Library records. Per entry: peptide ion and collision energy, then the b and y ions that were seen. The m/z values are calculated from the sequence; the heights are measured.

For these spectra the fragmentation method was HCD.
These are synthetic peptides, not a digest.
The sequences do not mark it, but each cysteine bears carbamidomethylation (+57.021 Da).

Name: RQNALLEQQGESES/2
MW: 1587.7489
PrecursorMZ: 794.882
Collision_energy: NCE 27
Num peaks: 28
235.092 9 y2
285.167 7 b2
322.124 26 y3
399.210 8 b3
413.233 5 b7(2+)
451.167 4 y4
470.247 19 b4
477.262 5 b8(2+)
508.189 16 y5
541.291 14 b9(2+)
569.802 20 b10(2+)
583.331 62 b5
634.323 25 b11(2+)
636.247 23 y6
677.839 12 b12(2+)
696.415 100 b6
742.360 8 b13(2+)
764.306 19 y7
825.458 76 b7
893.348 15 y8
953.516 53 b8
1006.432 10 y9
1081.575 52 b9
1119.516 3 y10
1138.596 13 b10
1190.554 1 y11
1267.639 47 b11
1354.671 12 b12

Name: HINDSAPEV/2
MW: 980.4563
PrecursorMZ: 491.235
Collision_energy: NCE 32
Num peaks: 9
118.086 32 y1
247.129 7 y2
251.150 40 b2
344.182 61 y3
365.193 8 b3
480.220 21 b4
567.252 24 b5
638.289 100 b6
864.385 19 b8

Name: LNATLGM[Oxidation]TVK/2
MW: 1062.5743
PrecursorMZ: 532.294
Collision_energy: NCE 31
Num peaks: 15
147.113 8 y1
228.134 100 b2
246.181 4 y2
299.171 26 b3
332.689 3 y6(2+)
347.229 9 y3
400.219 7 b4
418.731 1 y8(2+)
494.264 5 y4
513.303 1 b5
551.286 72 y5
664.370 79 y6
765.417 73 y7
836.455 99 y8
950.498 29 y9

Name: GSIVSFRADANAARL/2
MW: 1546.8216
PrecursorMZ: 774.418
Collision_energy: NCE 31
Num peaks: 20
132.102 15 y1
258.145 24 b3
288.203 4 y2
357.213 14 b4
359.240 6 y3
430.277 5 y4
444.245 3 b5
544.320 4 y5
552.799 4 y10(2+)
595.302 5 b12(2+)
596.315 5 y11(2+)
615.357 100 y6
645.849 4 y12(2+)
702.391 3 y13(2+)
708.871 45 b14(2+)
730.384 15 y7
747.415 10 b7
801.421 21 y8
933.479 67 b9
1260.633 8 b13

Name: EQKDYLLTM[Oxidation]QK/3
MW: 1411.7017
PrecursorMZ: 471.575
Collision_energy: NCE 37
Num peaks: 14
147.113 10 y1
258.108 4 b2
262.131 2 y4(2+)
275.171 33 y2
386.203 2 b3
422.207 39 y3
501.230 10 b4
514.260 1 y8(2+)
523.254 100 y4
578.308 2 y9(2+)
636.339 49 y5
664.294 11 b5
749.423 4 y6
777.378 4 b6

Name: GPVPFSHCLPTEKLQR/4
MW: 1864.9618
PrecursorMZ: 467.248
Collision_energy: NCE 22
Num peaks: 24
155.081 13 b2
175.119 1 y1
254.150 8 b3
272.682 1 y4(2+)
361.685 1 b7(2+)
382.210 1 y9(3+)
416.262 1 y3
427.896 1 y10(3+)
436.253 2 y7(2+)
456.907 1 y11(3+)
484.243 1 b13(3+)
498.242 1 b9(2+)
505.929 2 y12(3+)
538.280 100 y13(3+)
571.303 20 y14(3+)
572.811 1 y9(2+)
603.654 1 y15(3+)
641.340 1 y10(2+)
673.399 1 y5
684.856 3 y11(2+)
758.390 1 y12(2+)
774.447 1 y6
806.917 1 y13(2+)
871.500 1 y7

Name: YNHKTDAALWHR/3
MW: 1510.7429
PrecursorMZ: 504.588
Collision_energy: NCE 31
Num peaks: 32
156.593 2 y2(2+)
175.119 30 y1
249.632 10 y3(2+)
278.114 5 b2
306.174 13 y4(2+)
312.178 33 y2
322.661 2 b5(2+)
341.693 6 y5(2+)
377.211 7 y6(2+)
380.175 11 b6(2+)
415.172 9 b3
415.693 13 b7(2+)
434.725 3 y7(2+)
451.212 21 b8(2+)
485.249 9 y8(2+)
498.257 100 y3
507.754 8 b9(2+)
543.267 6 b4
549.296 14 y9(2+)
611.341 45 y4
617.826 27 y10(2+)
644.315 3 b5
669.323 2 b11(2+)
674.847 10 y11(2+)
682.378 17 y5
753.415 12 y6
759.342 7 b6
830.379 4 b7
868.442 7 y7
901.416 12 b8
969.490 13 y8
1014.500 4 b9

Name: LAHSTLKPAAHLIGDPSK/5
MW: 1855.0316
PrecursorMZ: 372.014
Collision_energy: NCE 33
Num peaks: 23
147.113 38 y1
166.102 31 y3(2+)
185.128 7 b2
234.145 70 y2
251.154 11 b7(3+)
312.179 3 b6(2+)
322.187 30 b3
331.198 100 y3
376.549 13 b11(3+)
409.219 8 b4
414.244 3 b12(3+)
460.272 5 b9(2+)
495.790 17 b10(2+)
503.246 18 y5
510.267 12 b5
553.304 9 y11(2+)
564.320 32 b11(2+)
616.330 10 y6
617.351 6 y12(2+)
620.862 6 b12(2+)
623.351 10 b6
729.414 6 y7
919.536 3 b9

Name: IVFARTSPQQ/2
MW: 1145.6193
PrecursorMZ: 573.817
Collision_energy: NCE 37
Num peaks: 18
147.076 24 y1
213.160 24 b2
275.135 2 y2
360.228 2 b3
372.188 17 y3
388.227 1 b7(2+)
431.265 1 b4
459.220 4 y4
517.275 1 y9(2+)
560.267 1 y5
587.366 5 b5
688.414 2 b6
716.369 6 y6
775.446 13 b7
787.406 16 y7
934.474 100 y8
1000.557 12 b9
1033.542 13 y9

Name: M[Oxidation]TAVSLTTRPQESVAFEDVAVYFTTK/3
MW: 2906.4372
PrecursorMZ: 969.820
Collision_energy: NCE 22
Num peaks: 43
147.113 5 y1
248.160 6 y2
249.090 41 b2
320.127 23 b3
349.208 13 y3
419.196 41 b4
496.277 20 y4
506.228 10 b5
619.312 8 b6
659.340 27 y5
660.330 9 y11(2+)
666.335 10 b12(2+)
695.848 5 y12(2+)
709.851 17 b13(2+)
745.382 8 y13(2+)
758.408 18 y6
759.385 22 b14(2+)
794.904 56 b15(2+)
829.445 28 y7
868.438 13 b16(2+)
928.514 12 y8
932.959 20 b17(2+)
965.975 19 y17(2+)
977.508 17 b9
990.473 20 b18(2+)
1040.007 15 b19(2+)
1043.541 25 y9
1044.026 8 y18(2+)
1075.525 21 b20(2+)
1094.550 11 y19(2+)
1125.060 25 b21(2+)
1145.073 38 y20(2+)
1172.583 25 y10
1201.616 17 y21(2+)
1202.620 7 b11
1206.591 8 b22(2+)
1245.132 100 y22(2+)
1294.666 50 y23(2+)
1319.652 32 y11
1330.184 18 y24(2+)
1331.662 5 b12
1380.708 7 y25(2+)
1390.689 35 y12